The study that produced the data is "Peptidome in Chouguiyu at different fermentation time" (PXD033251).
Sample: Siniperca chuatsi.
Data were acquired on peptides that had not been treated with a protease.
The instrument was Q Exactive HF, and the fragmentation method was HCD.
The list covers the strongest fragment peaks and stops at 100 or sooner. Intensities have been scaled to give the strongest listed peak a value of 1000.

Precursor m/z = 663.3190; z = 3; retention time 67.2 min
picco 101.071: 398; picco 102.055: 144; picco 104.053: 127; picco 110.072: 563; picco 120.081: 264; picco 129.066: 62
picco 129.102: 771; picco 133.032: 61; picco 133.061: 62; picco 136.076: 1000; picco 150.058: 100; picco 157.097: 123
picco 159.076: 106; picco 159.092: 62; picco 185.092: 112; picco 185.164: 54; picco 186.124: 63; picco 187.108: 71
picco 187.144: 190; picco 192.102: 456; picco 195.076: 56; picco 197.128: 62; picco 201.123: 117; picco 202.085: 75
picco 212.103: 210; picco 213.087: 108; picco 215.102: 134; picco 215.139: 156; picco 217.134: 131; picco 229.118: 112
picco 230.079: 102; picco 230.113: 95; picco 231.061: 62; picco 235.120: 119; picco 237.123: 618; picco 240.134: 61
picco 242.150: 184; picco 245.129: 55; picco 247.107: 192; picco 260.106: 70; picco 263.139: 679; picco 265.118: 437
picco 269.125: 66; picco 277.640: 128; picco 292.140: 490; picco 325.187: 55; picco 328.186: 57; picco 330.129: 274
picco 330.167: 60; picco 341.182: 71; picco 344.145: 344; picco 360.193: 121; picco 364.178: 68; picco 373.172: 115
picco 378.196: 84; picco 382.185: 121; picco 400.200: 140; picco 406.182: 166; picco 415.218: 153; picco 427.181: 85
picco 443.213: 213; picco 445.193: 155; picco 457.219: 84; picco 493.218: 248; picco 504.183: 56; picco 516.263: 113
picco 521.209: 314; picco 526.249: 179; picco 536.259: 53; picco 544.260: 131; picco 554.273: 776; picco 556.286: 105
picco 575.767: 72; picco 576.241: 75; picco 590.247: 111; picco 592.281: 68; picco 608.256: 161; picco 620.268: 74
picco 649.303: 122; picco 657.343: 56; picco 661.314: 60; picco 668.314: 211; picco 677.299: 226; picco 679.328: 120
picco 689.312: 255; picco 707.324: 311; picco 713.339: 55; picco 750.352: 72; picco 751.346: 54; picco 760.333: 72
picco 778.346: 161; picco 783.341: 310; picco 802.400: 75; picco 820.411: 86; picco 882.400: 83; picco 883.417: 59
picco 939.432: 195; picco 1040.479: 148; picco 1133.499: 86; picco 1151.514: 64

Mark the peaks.
y2+ +PF (263.139) | y3+ +H (400.200) | y4+ +G (457.219) | y5+ +P (554.273) | y5++ (277.640) | y6+ +N (668.314) | y7+ +D (783.341) | y9+ +GV (939.432) | y10+ +T (1040.479) | b2+ +YT (265.118) | b5+ +LDD (608.256) | b6+ +V (707.324) | b7+ +I (820.411) | y2-H2O+ (245.129) | y3-H2O+ (382.185) | y11-NH3+ (1151.514) | y11-H2O++ (575.767) | b2-H2O+ (247.107) | b3-H2O+ (360.193) | b5-H2O+ (590.247) | b6-H2O+ (689.312) | b7-H2O+ (802.400) | a2+ (237.123) | a6+ (679.328) | GV-CO internal (129.102) | GV internal (157.097) | TG internal (159.076) | DV-CO internal (187.108) | TL-CO internal (187.144) | TL-H2O internal (197.128) | LD-CO internal (201.123) | NP internal (212.103) | DV internal (215.102) | TL internal (215.139) | LD internal (229.118) | DN internal (230.079) | QT internal (230.113) | DD internal (231.061) | HP internal (235.120) | IQ internal (242.150) | NPG internal (269.125) | PGH internal (292.140) | DVI internal (328.186) | DDV internal (330.129) | TLD internal (330.167) | LDD internal (344.145) | TGVD internal (373.172) | NPGH internal (406.182) | LDDV internal (443.213) | TLDD internal (445.193) | immonium Q (101.071) | immonium H (110.072) | immonium F (120.081) | immonium Y (136.076)

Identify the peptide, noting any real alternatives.
YTLDDVIQTGVDNPGHPF, 99%

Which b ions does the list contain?
b2, b5, b6 and b7.

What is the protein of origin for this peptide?
creatine kinase (C7ASM1), residues 51 to 68.